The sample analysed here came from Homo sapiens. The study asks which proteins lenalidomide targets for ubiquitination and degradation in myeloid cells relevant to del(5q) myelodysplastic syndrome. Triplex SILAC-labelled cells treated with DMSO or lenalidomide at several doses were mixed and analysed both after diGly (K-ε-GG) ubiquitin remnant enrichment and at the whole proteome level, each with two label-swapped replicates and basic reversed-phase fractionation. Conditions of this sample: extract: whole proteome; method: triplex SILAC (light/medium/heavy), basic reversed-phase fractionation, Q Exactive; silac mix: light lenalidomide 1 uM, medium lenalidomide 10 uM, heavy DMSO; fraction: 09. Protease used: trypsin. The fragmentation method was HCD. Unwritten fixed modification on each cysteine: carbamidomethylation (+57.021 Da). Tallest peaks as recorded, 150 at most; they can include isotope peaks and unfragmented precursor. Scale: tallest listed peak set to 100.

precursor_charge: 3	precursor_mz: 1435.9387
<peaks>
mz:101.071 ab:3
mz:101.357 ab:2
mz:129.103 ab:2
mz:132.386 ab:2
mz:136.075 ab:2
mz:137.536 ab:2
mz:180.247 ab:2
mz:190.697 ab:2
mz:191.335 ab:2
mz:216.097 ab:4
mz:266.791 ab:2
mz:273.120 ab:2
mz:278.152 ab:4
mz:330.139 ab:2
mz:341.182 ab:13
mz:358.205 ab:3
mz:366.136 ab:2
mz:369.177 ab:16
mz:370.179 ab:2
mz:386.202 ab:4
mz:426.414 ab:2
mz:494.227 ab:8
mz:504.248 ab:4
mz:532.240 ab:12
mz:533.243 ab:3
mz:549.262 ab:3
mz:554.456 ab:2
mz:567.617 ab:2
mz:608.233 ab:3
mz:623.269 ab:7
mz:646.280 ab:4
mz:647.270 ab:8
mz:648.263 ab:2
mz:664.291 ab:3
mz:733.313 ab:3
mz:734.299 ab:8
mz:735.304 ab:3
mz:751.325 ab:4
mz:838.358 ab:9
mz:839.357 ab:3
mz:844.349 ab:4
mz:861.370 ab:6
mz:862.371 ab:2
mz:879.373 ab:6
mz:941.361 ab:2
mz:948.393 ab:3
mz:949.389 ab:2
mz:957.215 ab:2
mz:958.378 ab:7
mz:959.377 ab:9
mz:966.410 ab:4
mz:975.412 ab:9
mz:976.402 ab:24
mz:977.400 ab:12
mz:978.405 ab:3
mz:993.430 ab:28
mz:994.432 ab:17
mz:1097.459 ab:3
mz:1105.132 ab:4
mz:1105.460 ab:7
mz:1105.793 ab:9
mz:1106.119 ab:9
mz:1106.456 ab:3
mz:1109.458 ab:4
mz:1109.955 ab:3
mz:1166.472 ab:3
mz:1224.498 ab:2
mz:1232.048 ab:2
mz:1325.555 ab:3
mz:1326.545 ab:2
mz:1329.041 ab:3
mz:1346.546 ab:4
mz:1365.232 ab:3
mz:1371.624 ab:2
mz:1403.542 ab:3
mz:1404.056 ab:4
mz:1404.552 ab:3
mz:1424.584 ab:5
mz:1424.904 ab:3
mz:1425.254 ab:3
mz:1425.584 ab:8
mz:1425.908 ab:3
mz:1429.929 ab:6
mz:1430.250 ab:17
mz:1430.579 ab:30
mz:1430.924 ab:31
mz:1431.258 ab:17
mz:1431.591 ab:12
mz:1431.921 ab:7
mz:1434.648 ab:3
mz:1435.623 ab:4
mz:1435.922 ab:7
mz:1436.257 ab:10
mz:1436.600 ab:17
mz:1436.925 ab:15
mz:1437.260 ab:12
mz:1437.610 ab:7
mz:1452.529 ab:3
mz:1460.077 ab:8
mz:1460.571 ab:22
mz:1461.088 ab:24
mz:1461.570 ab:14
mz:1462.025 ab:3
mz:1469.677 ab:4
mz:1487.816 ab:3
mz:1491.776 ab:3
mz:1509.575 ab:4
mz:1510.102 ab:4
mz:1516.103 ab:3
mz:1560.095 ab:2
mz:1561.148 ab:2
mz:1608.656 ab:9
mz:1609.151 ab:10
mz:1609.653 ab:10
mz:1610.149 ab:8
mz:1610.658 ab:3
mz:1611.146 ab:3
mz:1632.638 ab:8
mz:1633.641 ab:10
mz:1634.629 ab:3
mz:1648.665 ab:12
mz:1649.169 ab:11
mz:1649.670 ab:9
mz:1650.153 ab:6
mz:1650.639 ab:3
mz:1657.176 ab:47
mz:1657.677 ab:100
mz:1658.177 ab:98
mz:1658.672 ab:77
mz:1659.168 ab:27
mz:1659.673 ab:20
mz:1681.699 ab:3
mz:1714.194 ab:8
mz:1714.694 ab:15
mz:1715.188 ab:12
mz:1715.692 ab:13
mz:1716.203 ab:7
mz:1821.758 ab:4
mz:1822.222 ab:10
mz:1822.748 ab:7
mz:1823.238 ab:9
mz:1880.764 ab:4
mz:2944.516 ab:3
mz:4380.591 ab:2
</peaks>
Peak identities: 278.152 is y2 +MK | 494.227 is y4 +SE | 623.269 is y5 +E | 838.358 is y7 +SQ | 966.410 is y8 +Q | 1224.498 is y10 +EE | 1325.555 is y11 +T | 1632.638 is y14 +GSY | 1166.472 is y20^2 | 1460.077 is y25^2 | 1608.656 is y28^2 +PTV | 1657.176 is y29^2 +P | 1714.194 is y30^2 +N | 1821.758 is y32^2 +SQ | 216.097 is b2 +QS | 273.120 is b3 +G | 386.202 is b4 +L | 549.262 is b5 +Y | 664.291 is b6 +D | 751.325 is b7 +S | 879.373 is b8 +Q | 993.430 is b9 +N | 129.103 is y1-H2O | 948.393 is y8-H2O | 1648.665 is y29-NH3^2 | 369.177 is b4-NH3 | 532.240 is b5-NH3 | 646.280 is b6-H2O | 647.270 is b6-NH3 | 733.313 is b7-H2O | 734.299 is b7-NH3 | 861.370 is b8-H2O | 975.412 is b9-H2O | 976.402 is b9-NH3 | 1329.041 is b24-NH3^2 | 101.071 is a1 | 358.205 is a4 | 1429.929 is precursor-H2O^3 | 1430.250 is precursor-NH3^3 | 330.139 is internal-SQN | 136.075 is immonium Y | 370.179 is b4-NH3 isotope | 533.243 is b5-NH3 isotope | 735.304 is b7-NH3 isotope | 839.357 is y7 isotope | 862.371 is b8-H2O isotope | 949.389 is y8-H2O isotope | 977.400 is b9-NH3 isotope | 978.405 is b9-NH3 2nd isotope | 994.432 is b9 isotope | 1430.579 is precursor-NH3^3 isotope | 1430.924 is precursor-NH3^3 2nd isotope | 1431.258 is precursor-NH3^3 3rd isotope | 1460.571 is y25^2 isotope | 1609.151 is y28^2 isotope | 1609.653 is y28^2 2nd isotope | 1610.149 is y28^2 3rd isotope | 1633.641 is y14 isotope | 1649.169 is y29-NH3^2 isotope | 1649.670 is y29-NH3^2 2nd isotope | 1657.677 is y29^2 isotope | 1658.177 is y29^2 2nd isotope | 1658.672 is y29^2 3rd isotope | 1714.694 is y30^2 isotope | 1715.188 is y30^2 2nd isotope | 1715.692 is y30^2 3rd isotope
First choice: QSGLYDSQNPPTVNNCAQDRESPDGSYTEEQSQESEMK
Probability: 99%
Formula: C173H265N51O74S2
Monoisotopic mass: 4304.7982 Da
Precursor mass error: -0.9 ppm
Explained intensity: 66%
Protein match: Formin-binding protein 1 (FNBP1, Q96RU3)